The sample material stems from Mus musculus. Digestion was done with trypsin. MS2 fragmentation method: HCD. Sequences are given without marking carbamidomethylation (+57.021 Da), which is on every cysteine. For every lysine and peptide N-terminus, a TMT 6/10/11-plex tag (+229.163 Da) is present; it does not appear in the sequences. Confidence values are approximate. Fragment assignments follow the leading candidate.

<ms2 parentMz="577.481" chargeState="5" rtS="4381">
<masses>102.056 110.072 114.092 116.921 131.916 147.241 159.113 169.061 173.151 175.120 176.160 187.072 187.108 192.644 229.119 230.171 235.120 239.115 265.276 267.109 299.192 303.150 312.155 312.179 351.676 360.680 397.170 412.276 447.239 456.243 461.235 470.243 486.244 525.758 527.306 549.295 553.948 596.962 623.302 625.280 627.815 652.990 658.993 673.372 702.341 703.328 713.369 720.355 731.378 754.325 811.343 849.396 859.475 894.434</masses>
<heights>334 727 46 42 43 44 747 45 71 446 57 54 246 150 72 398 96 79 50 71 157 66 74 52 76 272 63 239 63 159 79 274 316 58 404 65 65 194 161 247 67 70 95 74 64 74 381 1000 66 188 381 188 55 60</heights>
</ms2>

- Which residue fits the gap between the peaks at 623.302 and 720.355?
  They sit 97.053 apart, and that matches proline (P) (residue mass 97.053).

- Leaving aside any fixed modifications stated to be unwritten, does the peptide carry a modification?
  Yes. Present: phosphorylation on S1.

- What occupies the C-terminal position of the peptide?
  R, arginine.

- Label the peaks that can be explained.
  102.056 (imm E) | 110.072 (imm H) | 159.113 (internal-VS-CO) | 169.061 (internal-EG-H2O) | 175.120 (y1) | 187.072 (internal-EG) | 187.108 (internal-VS) | 229.119 (internal-LD) | 230.171 (cleaved tag) | 235.120 (internal-PH) | 239.115 (internal-EH-CO) | 267.109 (internal-EH) | 303.150 (y5-H2O^2) | 312.155 (y5^2) | 312.179 (y2) | 351.676 (y6-H2O^2) | 360.680 (y6^2) | 397.170 (b1) | 412.276 (b2-H3PO4) | 486.244 (y4) | 527.306 (b3-H3PO4) | 623.302 (y5) | 625.280 (b3) | 673.372 (internal-EGEK) | 702.341 (y6-H2O) | 703.328 (y6-NH3) | 713.369 (b5-H3PO4) | 720.355 (y6) | 754.325 (b4) | 811.343 (b5) | 849.396 (y7) | 894.434 (y13^2)

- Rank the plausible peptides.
  S(+79.97)LDEGVSVEGEKEHEPHSSHR (near certain, 99%)

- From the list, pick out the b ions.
  b1, b3, b4 and b5.

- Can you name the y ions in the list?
  y1, y2, y4, y5, y6, y7 and y13.

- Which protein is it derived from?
  Voltage-dependent R-type calcium channel subunit alpha-1E (Cacna1e, Q61290), residues 948 to 968.

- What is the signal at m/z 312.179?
  The m/z 312.179 peak is y2, meaning the last 2 residues (HR), charge 1+.